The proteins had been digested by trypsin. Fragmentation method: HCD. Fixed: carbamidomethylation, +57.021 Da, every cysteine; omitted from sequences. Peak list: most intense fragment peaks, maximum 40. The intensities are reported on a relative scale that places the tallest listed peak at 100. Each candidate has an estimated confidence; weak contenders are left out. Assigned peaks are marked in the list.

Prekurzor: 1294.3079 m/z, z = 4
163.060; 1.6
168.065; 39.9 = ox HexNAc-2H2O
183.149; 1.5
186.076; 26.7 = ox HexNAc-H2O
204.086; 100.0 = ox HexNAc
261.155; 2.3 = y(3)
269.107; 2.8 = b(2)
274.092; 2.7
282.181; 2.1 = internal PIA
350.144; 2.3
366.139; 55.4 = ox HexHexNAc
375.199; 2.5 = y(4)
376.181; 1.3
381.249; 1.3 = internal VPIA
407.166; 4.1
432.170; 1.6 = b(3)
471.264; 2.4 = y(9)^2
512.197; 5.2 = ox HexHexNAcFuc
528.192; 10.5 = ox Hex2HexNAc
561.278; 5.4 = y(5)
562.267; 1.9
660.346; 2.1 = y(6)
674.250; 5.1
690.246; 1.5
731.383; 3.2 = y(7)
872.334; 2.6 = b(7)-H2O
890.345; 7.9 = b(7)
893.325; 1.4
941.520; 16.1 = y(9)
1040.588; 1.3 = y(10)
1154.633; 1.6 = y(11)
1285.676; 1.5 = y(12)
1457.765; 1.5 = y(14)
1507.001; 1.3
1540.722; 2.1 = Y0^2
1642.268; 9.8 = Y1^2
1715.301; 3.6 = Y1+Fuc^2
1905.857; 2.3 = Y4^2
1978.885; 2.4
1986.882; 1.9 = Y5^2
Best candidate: MHYDQSQPPYYN[+2092.7452]VTAMNVPIAVWNGGK isolated at M+1 (confidence 90%)
Formula: C219H334N40O99S2; Intensity explained: 92%; Precursor neutral mass: 5173.202 Da (M+1 peak)